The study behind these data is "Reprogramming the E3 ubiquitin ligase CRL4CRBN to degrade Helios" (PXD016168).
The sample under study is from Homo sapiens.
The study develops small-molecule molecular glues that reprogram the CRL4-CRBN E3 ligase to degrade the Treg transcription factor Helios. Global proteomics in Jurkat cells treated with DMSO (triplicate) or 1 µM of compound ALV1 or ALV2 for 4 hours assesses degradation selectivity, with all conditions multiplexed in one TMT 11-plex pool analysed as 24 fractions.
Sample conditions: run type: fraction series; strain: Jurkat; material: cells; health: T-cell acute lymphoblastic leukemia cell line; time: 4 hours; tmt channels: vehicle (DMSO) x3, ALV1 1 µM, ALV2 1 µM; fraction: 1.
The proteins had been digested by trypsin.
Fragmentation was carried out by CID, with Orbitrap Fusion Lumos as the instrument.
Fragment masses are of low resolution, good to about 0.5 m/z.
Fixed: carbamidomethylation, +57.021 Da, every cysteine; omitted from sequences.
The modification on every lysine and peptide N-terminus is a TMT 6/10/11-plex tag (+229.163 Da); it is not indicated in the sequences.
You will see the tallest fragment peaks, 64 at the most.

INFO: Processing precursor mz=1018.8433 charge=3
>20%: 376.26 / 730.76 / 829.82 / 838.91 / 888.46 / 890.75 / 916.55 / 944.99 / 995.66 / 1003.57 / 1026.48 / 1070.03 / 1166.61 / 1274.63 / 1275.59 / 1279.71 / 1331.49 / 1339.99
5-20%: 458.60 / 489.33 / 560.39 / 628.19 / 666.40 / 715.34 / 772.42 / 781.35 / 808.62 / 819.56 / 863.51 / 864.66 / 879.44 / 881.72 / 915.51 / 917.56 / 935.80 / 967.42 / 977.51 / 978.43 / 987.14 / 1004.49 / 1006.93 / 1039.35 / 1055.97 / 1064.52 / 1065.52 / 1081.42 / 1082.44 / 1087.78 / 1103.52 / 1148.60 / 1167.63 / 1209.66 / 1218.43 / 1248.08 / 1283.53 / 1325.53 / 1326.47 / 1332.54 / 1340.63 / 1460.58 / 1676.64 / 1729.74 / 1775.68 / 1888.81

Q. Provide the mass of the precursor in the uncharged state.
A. The neutral mass is 3053.508 Da, from (m/z − 1.00728) × 3.

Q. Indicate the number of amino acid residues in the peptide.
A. Its length is 23 residues.

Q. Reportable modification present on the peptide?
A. None.

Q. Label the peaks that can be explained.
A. 376.26 -> y(1) +K; 489.33 -> y(2) +L; 560.39 -> y(3) +A; 819.56 -> y(5) +QM; 916.55 -> y(6) +P; 1003.57 -> y(7) +S; 1166.61 -> y(8) +Y; 1279.71 -> y(9) +L; 715.34 -> b(4); 772.42 -> b(5) +G; 1103.52 -> b(8) +SDE; 1218.43 -> b(9) +D; 666.40 -> b(10)^2+ +I; 1460.58 -> b(11) +E; 730.76 -> b(11)^2+; 781.35 -> b(12)^2+ +T; 1676.64 -> b(13) +D; 838.91 -> b(13)^2+; 1775.68 -> b(14) +V; 888.46 -> b(14)^2+; 1888.81 -> b(15) +L; 944.99 -> b(15)^2+; 1026.48 -> b(16)^2+ +Y; 1070.03 -> b(17)^2+ +S; 1248.08 -> b(20)^2+ +PQM; 1283.53 -> b(21)^2+ +A; 1339.99 -> b(22)^2+ +L; 1148.60 -> y(8)-18; 967.42 -> y(15)-18^2+; 829.82 -> b(13)-18^2+; 879.44 -> b(14)-18^2+; 935.80 -> b(15)-18^2+; 1274.63 -> b(21)-18^2+; 1331.49 -> b(10) or b(22)-18^2+; 917.56 -> y(6) 13C; 1004.49 -> y(7) 13C; 1167.63 -> y(8) 13C

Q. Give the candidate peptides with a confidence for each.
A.
1) LENEGSDEDIETDVLYSPQMALK, probability 99%

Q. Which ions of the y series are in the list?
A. y1, y2, y3, y5, y6, y7, y8 and y9.